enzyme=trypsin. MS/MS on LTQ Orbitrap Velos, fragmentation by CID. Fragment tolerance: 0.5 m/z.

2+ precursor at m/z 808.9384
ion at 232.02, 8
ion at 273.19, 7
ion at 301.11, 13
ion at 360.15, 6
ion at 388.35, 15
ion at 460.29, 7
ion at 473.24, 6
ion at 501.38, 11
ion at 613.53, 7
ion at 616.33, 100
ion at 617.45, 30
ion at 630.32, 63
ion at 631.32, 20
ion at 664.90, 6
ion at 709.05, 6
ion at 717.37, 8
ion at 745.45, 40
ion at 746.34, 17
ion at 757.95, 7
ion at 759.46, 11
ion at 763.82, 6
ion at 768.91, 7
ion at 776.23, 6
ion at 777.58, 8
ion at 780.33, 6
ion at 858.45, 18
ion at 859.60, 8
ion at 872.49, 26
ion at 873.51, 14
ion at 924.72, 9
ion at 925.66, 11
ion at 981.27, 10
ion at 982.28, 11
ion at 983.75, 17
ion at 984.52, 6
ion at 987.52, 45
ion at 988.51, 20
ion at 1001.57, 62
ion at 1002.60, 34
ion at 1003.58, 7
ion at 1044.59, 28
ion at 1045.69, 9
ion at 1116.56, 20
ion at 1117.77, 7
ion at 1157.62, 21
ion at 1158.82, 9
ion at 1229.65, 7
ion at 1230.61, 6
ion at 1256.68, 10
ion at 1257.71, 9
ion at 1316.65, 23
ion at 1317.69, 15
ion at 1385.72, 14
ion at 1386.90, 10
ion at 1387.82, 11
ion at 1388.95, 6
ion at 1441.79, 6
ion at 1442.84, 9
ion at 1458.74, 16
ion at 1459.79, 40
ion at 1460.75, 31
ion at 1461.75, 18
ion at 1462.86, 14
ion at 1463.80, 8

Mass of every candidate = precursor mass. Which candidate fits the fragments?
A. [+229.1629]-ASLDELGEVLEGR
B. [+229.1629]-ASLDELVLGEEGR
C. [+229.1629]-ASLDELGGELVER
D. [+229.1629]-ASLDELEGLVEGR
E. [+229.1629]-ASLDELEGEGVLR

Candidate D.

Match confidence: 0.99
Ion assignments: 232.02 = y2 | 273.19 = a1 | 301.11 = b1 | 360.15 = a2 | 388.35 = b2 | 460.29 = y4 | 473.24 = a3 | 501.38 = b3 or y9++ | 616.33 = b4 | 617.45 = b4 iso1 | 630.32 = y6 | 631.32 = y6 iso1 | 717.37 = a5 | 745.45 = b5 | 746.34 = b5 iso1 | 759.46 = y7 | 858.45 = b6 | 859.60 = b6 iso1 | 872.49 = y8 | 873.51 = y8 iso1 | 987.52 = b7 | 988.51 = b7 iso1 | 1001.57 = y9 | 1002.60 = y9 iso1 | 1044.59 = b8 | 1045.69 = b8 iso1 | 1116.56 = y10 | 1157.62 = b9 | 1229.65 = y11 | 1230.61 = y11 iso1 | 1256.68 = b10 | 1257.71 = b10 iso1 | 1316.65 = y12 | 1317.69 = y12 iso1 | 1385.72 = b11 | 1386.90 = b11 iso1 | 1442.84 = b12